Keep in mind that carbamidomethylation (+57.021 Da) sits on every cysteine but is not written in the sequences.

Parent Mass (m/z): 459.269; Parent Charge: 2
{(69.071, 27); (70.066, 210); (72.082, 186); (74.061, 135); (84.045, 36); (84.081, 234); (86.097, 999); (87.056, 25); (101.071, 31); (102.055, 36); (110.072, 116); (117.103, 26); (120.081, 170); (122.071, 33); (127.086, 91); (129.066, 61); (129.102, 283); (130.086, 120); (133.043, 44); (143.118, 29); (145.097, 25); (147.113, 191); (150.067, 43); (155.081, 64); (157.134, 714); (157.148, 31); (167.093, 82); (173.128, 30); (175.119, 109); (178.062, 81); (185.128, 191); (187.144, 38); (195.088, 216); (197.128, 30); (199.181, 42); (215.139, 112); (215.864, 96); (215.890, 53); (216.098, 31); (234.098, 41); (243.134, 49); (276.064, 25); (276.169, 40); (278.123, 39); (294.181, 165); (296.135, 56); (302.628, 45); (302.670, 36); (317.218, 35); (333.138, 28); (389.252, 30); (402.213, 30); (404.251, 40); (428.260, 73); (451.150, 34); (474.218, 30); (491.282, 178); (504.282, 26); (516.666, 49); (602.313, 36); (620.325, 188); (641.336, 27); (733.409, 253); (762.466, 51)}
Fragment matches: 147.113 y1, 317.218 y3, 404.251 y4, 491.282 y5, 620.325 y6, 733.409 y7, 185.128 b2, 129.102 y1-H2O, 130.086 y1-NH3, 602.313 y6-H2O, 157.134 a2, 215.139 internal IE-CO, 243.134 internal IE, 84.045 Imm-E-H2O, 84.081 Imm-K-NH3, 86.097 Imm-L/I, 102.055 Imm-E
First choice: AIIESSGLK
Reliability: 99%
Formula: C40H72N10O14; Explained intensity: 55%; Cleavages seen: 6 of 8; Protein match: Succinate--CoA ligase [ADP-forming] subunit beta, mitochondrial (EmuJ_000519200, A0A068XZR5); Position in protein: 393-401; Protein's organism: Echinococcus multilocularis; Observed mass: 916.523 Da; Stretches of unproven order: A1-I2, G7-L8

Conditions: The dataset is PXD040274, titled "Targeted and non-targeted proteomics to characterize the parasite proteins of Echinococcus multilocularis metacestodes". The sample material stems from Echinococcus multilocularis. Digestion enzyme: trypsin. The experiment used HCD for fragmentation.